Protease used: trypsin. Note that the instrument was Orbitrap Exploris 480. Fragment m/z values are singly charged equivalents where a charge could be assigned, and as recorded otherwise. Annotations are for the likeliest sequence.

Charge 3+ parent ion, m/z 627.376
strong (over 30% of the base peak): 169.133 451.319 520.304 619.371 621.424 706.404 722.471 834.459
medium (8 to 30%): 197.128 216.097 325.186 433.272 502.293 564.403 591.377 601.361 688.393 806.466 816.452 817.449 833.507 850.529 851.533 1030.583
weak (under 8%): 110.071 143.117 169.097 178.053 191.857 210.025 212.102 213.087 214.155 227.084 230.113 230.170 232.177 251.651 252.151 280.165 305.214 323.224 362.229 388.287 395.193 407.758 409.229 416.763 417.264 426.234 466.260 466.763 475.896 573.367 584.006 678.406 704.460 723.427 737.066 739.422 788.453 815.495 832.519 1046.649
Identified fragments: y1 at 451.32; y2 at 564.40; y3 at 621.42; y4 at 722.47; y5 at 850.53; y7 at 1046.65; b1 at 433.27; b2 at 520.30; b3 at 619.37; b4 at 706.40; b5 at 834.46; b7 at 1030.58; y4-H2O at 704.46; y5-H2O at 832.52; y5-NH3 at 833.51; y5-H2O^2+ at 416.76; b2-H2O at 502.29; b3-H2O at 601.36; b4-H2O at 688.39; b5-H2O at 816.45; a3 at 591.38; a4 at 678.41; a5 at 806.47; internal PV-CO at 169.13; internal PV at 197.13; internal QT-H2O at 212.10; internal SQ at 216.10; internal QT at 230.11; internal QPV at 325.19; internal PVQT at 426.23; intact tag at 305.21
Best match: [TMTpro]-QSVSQPVQTGLK[TMTpro] - very strong
Elemental formula: C70[13C]14H144N18[15N]4O25; Monoisotopic mass: 1879.1024 Da; Cleavages seen: 10 of 11; Measured neutral mass: 1879.106 Da